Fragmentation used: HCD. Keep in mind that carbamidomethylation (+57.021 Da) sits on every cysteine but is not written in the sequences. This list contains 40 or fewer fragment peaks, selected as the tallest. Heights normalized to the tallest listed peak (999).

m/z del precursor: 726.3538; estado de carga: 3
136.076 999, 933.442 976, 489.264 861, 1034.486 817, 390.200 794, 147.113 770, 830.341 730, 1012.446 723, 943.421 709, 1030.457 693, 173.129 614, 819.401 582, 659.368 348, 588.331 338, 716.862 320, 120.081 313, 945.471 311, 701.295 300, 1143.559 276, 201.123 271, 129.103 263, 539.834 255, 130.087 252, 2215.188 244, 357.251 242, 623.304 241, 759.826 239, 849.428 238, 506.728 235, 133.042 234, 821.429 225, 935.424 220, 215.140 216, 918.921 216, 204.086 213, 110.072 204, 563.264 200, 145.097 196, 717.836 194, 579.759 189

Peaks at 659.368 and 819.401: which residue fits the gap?
The match is cysteine (C) with carbamidomethylation: gap 160.033, residue mass 160.031.

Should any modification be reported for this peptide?
No reportable modification.

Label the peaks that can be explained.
[(147.113, "y1"), (390.200, "y3"), (489.264, "y4"), (588.331, "y5"), (659.368, "y6"), (819.401, "y7"), (933.442, "y8"), (1034.486, "y9"), (701.295, "b6"), (830.341, "b7"), (943.421, "b8"), (1030.457, "b9"), (1143.559, "b10"), (759.826, "b13++"), (129.103, "y1-H2O"), (130.087, "y1-NH3"), (1012.446, "b9-H2O"), (506.728, "b9-H2O++"), (563.264, "b10-H2O++"), (173.129, "int LS-CO"), (201.123, "int LS"), (215.140, "int LT"), (133.042, "Imm-C(cam)")]

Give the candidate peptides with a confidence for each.
ARCPTDELSLTNCAVVNEK
P(correct): 99%